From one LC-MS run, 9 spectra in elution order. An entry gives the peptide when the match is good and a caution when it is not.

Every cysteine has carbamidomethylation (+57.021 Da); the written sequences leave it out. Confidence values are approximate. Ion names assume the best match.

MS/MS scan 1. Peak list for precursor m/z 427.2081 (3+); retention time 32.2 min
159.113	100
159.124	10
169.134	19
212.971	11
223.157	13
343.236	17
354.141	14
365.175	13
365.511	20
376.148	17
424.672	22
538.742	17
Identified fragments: -
Candidate sequences: unidentified
Precursor neutral mass: 1278.602 Da

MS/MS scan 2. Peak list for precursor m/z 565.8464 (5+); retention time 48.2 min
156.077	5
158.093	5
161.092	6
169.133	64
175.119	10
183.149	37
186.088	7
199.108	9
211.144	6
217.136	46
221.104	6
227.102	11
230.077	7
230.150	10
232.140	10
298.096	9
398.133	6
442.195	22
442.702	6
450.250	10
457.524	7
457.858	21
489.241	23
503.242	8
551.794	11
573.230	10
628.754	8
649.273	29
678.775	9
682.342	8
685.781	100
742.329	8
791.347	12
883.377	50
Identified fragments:
  158.09 y1-NH3
  175.12 y1
  183.15 internal PI-CO
  199.11 internal PE-CO
  211.14 internal PI
  217.14 a2
  227.10 internal PE
  230.15 internal TK
  232.14 y2
  298.10 internal CH
  442.20 y8^2+
  457.52 y12^3+
  489.24 y5
  649.27 y6
  685.78 y12^2+
  742.33 y13^2+
  883.38 y8
Candidate sequences:
  LMCHQCGETKPIPETCPHCGAEGR (high)
Calculated monoisotopic mass: 2824.1972 Da | Mass error: -0.6 ppm | Share of listed intensity explained: 66% | Precursor neutral mass: 2824.196 Da

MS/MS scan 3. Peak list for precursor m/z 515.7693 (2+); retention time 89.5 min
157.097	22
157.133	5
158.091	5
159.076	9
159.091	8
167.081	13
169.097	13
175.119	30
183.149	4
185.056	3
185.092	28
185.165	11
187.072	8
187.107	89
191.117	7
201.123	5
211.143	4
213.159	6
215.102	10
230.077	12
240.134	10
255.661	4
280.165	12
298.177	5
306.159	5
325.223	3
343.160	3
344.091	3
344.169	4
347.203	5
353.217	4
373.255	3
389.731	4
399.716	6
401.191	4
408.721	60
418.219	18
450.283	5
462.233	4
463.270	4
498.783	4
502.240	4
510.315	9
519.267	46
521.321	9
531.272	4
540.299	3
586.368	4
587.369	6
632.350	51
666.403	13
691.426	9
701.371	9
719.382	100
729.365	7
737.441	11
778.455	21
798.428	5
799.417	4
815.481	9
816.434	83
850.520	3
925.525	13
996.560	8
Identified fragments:
  157.10 internal PS-CO
  158.09 y1-NH3
  159.08 internal TG
  159.09 imm(W)
  167.08 internal PS-H2O
  175.12 y1
  185.09 internal PS
  187.11 a2
  201.12 internal SL
  215.10 b2
  280.17 internal PSL-H2O
  298.18 internal PSL
  344.17 y2-NH3
  399.72 y7-H2O^2+
  401.19 y3-NH3
  408.72 y7^2+
  418.22 y3
  502.24 y4-NH3
  519.27 y4
  632.35 y5
  701.37 y6-H2O
  719.38 y6
  798.43 y7-H2O
  816.43 y7
Candidate sequences:
  DVPSLTGWR (very high)
Calculated monoisotopic mass: 1029.5243 Da | Mass error: -0.3 ppm | Share of listed intensity explained: 70% | Precursor neutral mass: 1029.524 Da
Apparently also in the isolation window: LPAAIGGDLAGVHVVR/3 at m/z 515.64, with b2 211.14, b4 353.22, y3 373.26, y4 510.32, y6 666.40, y7 737.44, y8 850.52

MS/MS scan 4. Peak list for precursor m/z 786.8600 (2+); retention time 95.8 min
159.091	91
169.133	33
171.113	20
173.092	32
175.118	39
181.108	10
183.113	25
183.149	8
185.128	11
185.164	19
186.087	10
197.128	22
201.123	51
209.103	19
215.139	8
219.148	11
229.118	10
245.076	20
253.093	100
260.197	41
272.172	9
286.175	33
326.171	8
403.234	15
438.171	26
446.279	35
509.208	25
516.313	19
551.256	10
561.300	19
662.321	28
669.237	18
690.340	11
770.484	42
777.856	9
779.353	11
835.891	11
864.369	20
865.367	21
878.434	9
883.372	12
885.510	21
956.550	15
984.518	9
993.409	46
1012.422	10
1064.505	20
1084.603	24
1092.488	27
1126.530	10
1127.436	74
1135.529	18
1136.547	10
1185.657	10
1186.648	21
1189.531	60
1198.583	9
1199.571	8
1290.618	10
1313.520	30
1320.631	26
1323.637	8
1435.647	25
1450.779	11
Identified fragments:
  159.09 imm(W)
  186.09 internal GQ
  197.13 internal TI-H2O
  215.14 internal TI
  245.08 internal ED
  253.09 b2
  260.20 y2
  438.17 b4
  446.28 y3
  509.21 b5
  561.30 y4
  669.24 b6
  690.34 y5
  777.86 precursor-H2O^2+
  865.37 b8-H2O
  883.37 b8
  1012.42 b9
  1064.51 y8
  1127.44 b10
  1135.53 y9
  1313.52 b11
  1320.63 y11
  1435.65 y12
Candidate sequences:
  HDGQACTIEDWLK (very high)
Calculated monoisotopic mass: 1571.7038 Da | Mass error: +1.0 ppm | Share of listed intensity explained: 46% | Precursor neutral mass: 1571.705 Da

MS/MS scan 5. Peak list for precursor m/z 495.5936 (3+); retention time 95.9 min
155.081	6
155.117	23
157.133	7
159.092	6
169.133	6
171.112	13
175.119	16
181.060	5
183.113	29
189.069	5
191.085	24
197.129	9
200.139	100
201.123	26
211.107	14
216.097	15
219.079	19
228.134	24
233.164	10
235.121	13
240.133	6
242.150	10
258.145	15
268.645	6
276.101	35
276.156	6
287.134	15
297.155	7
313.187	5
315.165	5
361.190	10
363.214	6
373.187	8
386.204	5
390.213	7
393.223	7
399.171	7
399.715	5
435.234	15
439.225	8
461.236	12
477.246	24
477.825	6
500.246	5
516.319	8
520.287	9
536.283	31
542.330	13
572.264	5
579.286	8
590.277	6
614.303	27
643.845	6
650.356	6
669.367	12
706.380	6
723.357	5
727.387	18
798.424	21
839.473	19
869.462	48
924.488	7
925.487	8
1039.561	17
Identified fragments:
  159.09 imm(W)
  200.14 a2
  211.11 b2-NH3
  228.13 b2
  242.15 internal GIA
  276.10 internal SMG
  297.16 b3-H2O
  313.19 internal GIAA
  315.17 b3
  373.19 y3-NH3
  390.21 y3
  393.22 internal AALH
  399.72 y7^2+
  435.23 y8^2+
  477.25 y4
  520.29 y10^2+
  614.30 y5
  727.39 y6
  798.42 y7
  869.46 y8
  1039.56 y10
Candidate sequences:
  NLSMGIAALHSGWK (very high)
Calculated monoisotopic mass: 1483.7606 Da | Mass error: -1.1 ppm | Share of listed intensity explained: 46% | Precursor neutral mass: 1483.759 Da

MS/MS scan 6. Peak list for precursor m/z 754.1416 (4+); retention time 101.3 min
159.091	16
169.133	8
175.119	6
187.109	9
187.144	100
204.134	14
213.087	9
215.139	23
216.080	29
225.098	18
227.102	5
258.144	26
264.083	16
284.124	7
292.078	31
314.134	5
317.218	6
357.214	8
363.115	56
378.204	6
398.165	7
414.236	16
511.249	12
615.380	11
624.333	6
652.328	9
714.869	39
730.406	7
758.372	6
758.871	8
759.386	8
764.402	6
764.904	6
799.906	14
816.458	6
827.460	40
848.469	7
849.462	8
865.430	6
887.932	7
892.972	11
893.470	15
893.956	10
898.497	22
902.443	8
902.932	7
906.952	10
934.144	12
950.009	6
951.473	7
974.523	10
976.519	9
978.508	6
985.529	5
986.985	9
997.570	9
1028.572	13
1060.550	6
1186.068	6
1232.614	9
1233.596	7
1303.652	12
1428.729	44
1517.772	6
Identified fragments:
  159.09 imm(W)
  187.11 y2-NH3
  187.14 a2
  204.13 y2
  215.14 b2
  284.12 internal APD
  314.13 internal PDT
  317.22 y3
  378.20 b3
  398.17 internal PDAN
  414.24 y8^2+
  511.25 internal PDANL
  615.38 y6
  624.33 internal PDANLI
  730.41 y7
  759.39 b13^2+
  827.46 y8
  865.43 b15^2+
  898.50 y9
  906.95 b16-H2O^2+
  978.51 y18-NH3^2+
  997.57 y10
  1517.77 b13
Candidate sequences:
  TIYALGEHRPEIHPDTWVAPDANLIGK (high)
Calculated monoisotopic mass: 3012.5458 Da | Mass error: -2.8 ppm | Share of listed intensity explained: 40% | Precursor neutral mass: 3012.537 Da

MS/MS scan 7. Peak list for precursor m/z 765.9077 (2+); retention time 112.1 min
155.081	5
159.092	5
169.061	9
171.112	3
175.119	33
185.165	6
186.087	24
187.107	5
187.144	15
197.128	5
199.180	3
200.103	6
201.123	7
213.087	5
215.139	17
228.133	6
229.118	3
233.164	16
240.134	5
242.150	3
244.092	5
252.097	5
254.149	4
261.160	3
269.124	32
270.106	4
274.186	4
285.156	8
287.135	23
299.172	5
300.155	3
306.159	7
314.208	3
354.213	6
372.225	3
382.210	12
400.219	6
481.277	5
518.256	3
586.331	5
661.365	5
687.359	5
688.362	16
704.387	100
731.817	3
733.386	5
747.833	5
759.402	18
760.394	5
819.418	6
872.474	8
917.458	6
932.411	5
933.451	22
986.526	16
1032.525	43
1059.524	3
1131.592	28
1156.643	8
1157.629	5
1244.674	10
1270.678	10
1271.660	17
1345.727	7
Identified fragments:
  159.09 imm(W)
  169.06 b2-NH3
  175.12 y1
  186.09 b2
  187.14 internal TL-CO
  197.13 internal TL-H2O
  213.09 internal DP
  215.14 internal TL
  269.12 b3-H2O
  270.11 b3-NH3
  274.19 y2
  287.14 b3
  314.21 internal TLV
  372.23 a4
  382.21 b4-H2O
  400.22 b4
  481.28 b5-H2O
  687.36 y5-NH3
  704.39 y5
  819.42 y6
  933.45 y7
  1032.53 y8
  1131.59 y9
  1244.67 y10
  1345.73 y11
Candidate sequences:
  GQTLVVNDPFWVR (very high)
Calculated monoisotopic mass: 1529.7991 Da | Mass error: +1.2 ppm | Share of listed intensity explained: 63% | Precursor neutral mass: 1529.801 Da
Apparently also in the isolation window: FINGLNLAGIEVDR/2 at m/z 765.92, with b2 261.16, y4 518.26, y6 688.36, y7 759.40, y9 986.53, y12 1270.68

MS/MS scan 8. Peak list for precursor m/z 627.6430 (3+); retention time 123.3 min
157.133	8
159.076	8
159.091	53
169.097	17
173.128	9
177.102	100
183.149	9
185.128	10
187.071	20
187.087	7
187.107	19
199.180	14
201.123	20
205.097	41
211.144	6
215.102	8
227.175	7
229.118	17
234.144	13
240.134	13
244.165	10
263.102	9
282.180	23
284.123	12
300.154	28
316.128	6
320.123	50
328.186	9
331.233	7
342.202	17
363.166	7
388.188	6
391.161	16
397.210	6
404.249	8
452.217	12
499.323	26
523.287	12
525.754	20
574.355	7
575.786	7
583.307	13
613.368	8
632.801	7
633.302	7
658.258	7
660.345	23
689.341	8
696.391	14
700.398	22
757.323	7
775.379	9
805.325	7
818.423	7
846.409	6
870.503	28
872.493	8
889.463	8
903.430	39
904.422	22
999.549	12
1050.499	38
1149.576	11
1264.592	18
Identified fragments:
  157.13 internal AL-CO
  159.08 internal DA-CO
  177.10 a2
  185.13 internal AL
  187.07 internal DA
  187.09 b2-H2O
  187.11 internal DV-CO
  199.18 internal LI-CO
  205.10 b2
  215.10 internal DV
  227.18 internal LI
  229.12 internal ID
  263.10 internal FD
  300.15 internal DAL
  320.12 b3
  328.19 internal IDV
  342.20 internal LID
  363.17 a4
  388.19 y7^2+
  391.16 b4
  452.22 y9^2+
  523.29 y5
  525.75 y10^2+
  632.80 y12^2+
  633.30 y12^2+ M+1
  660.35 y6
  689.34 y13^2+
  775.38 y7
  846.41 y8
  903.43 y9
  1050.50 y10
  1149.58 y11
  1264.59 y12
Candidate sequences:
  GFDALIDVFGADHGGYVK (very high)
Calculated monoisotopic mass: 1879.9105 Da | Mass error: -1.7 ppm | Share of listed intensity explained: 60% | Precursor neutral mass: 1879.907 Da
Apparently also in the isolation window: LSVDPALWEGLSNPAALK/3 at m/z 627.68, with b2 201.12, y3 331.23, y5 499.32, b6 583.31, y6 613.37, b7 696.39, y7 700.40, y9 870.50, y10 999.55

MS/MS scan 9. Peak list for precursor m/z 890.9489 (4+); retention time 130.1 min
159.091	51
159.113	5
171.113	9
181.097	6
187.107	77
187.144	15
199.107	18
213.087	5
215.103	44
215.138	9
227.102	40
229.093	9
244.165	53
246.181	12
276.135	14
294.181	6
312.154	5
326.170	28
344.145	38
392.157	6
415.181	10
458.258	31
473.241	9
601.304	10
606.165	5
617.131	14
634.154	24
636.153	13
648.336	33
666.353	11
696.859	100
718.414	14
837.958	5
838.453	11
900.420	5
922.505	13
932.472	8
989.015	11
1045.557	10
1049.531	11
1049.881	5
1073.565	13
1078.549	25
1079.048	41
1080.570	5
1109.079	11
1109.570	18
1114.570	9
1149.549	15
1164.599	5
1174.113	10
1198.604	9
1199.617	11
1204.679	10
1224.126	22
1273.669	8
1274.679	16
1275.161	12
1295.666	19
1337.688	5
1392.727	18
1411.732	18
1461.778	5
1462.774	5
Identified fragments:
  159.09 imm(W)
  187.11 a2
  215.10 b2
  246.18 y2
  312.15 internal PDV
  326.17 internal PEV
  344.15 b3
  415.18 b4
  458.26 y4
  473.24 internal PEVF
  648.34 y6-H2O
  666.35 y6
  837.96 y16^2+
  838.45 y16^2+ M+1
  1049.53 y29^3+
  1073.57 y20^2+
  1109.08 y21^2+
  1164.60 y11
  1224.13 y23^2+
  1273.67 y24^2+
  1337.69 y25^2+
  1461.78 y14
  1462.77 y14 M+1
Candidate sequences:
  DVEAPEVFQVTEAGLWDGRPSLGGVWVAHPDVK (high)
Calculated monoisotopic mass: 3559.7736 Da | Mass error: -2.0 ppm | Share of listed intensity explained: 41% | Precursor neutral mass: 3559.766 Da

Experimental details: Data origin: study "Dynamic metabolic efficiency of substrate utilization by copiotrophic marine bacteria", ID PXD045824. The study's record names Alteromonas macleodii and Ruegeria pomeroyi DSS-3. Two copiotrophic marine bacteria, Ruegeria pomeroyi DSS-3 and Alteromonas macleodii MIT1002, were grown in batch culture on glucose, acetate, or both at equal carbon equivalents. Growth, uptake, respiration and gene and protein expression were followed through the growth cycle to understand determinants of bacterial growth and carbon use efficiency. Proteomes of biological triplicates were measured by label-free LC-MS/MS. The sample: strain: DSS-3; material: cells; medium: acetate. Peptides were produced with trypsin as the protease. Data acquired on Orbitrap Fusion.